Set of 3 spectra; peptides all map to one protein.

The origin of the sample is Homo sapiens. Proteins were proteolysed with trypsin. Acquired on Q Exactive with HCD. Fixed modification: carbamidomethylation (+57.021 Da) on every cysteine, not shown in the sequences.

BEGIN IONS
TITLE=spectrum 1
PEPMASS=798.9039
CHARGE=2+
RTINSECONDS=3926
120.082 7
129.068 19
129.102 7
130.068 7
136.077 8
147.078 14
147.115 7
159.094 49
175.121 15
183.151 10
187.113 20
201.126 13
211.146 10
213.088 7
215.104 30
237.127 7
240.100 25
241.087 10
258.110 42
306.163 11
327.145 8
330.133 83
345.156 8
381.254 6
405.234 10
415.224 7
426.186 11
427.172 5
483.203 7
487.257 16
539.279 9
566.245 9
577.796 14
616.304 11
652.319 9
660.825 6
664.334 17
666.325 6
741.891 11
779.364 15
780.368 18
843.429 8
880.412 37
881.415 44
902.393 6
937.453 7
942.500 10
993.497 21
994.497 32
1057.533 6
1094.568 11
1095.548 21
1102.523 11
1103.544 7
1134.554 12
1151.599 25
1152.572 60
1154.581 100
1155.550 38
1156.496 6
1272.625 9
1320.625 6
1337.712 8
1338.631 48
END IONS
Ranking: {"DVDIPDVNIEGPDAK": "99%"}
Assignments: 1154.581 is y11, 330.133 is b3, 215.104 is b2, 187.113 is a2, 487.257 is y5, 577.796 is y11²⁺, 201.126 is y2-NH3, 616.304 is y6, 942.500 is y9, 843.429 is y8, 147.115 is y1, 129.102 is y1-H2O, 1057.533 is y10

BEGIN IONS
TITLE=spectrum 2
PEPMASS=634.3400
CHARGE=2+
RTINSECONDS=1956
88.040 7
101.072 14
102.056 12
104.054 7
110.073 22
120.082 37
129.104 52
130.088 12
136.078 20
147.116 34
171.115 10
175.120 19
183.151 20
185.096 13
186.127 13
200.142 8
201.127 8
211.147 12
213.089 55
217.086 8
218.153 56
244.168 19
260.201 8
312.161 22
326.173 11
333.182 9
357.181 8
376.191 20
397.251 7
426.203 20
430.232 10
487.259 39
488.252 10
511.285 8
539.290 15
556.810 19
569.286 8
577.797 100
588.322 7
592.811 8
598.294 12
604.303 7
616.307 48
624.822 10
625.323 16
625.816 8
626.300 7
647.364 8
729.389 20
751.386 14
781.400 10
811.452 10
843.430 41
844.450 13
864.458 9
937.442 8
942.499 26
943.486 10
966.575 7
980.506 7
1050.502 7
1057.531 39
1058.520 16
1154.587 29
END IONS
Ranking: {"IPDVNIEGPDAK": "99%"}
Assignments: 577.797 is y11²⁺, 218.153 is y2, 213.089 is int PD, 129.104 is y1-H2O, 616.307 is y6, 843.430 is y8, 487.259 is y5, 1057.531 is y10, 147.116 is y1, 1154.587 is y11, 942.499 is y9, 312.161 is int PDV, 426.203 is int PDVN, 729.389 is y7, 183.151 is a2, 539.290 is b5, 185.096 is int PD-CO, 130.088 is y1-NH3, 211.147 is b2, 598.294 is y6-H2O, 102.056 is imm E, 326.173 is b3, 430.232 is y4, 333.182 is y3, 200.142 is y2-H2O, 201.127 is y2-NH3, 357.181 is int NIE, 569.286 is y11-NH3²⁺, 88.040 is imm D

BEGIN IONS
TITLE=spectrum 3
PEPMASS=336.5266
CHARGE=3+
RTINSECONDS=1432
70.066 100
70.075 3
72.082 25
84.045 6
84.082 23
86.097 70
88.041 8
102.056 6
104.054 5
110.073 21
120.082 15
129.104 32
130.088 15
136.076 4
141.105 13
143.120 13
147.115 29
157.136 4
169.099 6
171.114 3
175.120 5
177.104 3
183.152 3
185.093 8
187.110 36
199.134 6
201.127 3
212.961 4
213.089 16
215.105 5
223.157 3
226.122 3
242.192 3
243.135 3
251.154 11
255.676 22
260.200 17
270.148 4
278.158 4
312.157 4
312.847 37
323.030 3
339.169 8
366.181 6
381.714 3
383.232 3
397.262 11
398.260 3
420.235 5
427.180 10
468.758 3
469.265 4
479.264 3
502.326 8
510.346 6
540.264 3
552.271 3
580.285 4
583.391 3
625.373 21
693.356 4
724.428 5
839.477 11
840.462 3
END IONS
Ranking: {"APDVDLHLK": "99%"}
Assignments: 70.066 is imm P, 86.097 is imm L/I, 312.847 is y8³⁺, 187.110 is int DV-CO, 129.104 is y1-H2O, 147.115 is y1, 72.082 is imm V, 84.082 is imm K-NH3, 255.676 is y4²⁺, 110.073 is imm H, 625.373 is y5, 260.200 is y2, 213.089 is int PD, 130.088 is y1-NH3, 141.105 is a2, 397.262 is y3, 251.154 is int LH, 839.477 is y7, 88.041 is imm D, 185.093 is int PD-CO, 510.346 is y4, 366.181 is int DLH, 199.134 is y3²⁺, 169.099 is b2, 420.235 is y7²⁺, 215.105 is int DV, 312.157 is int PDV, 223.157 is int LH-CO, 479.264 is int DLHL

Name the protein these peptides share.
Neuroblast differentiation-associated protein AHNAK (AHNAK, Q09666).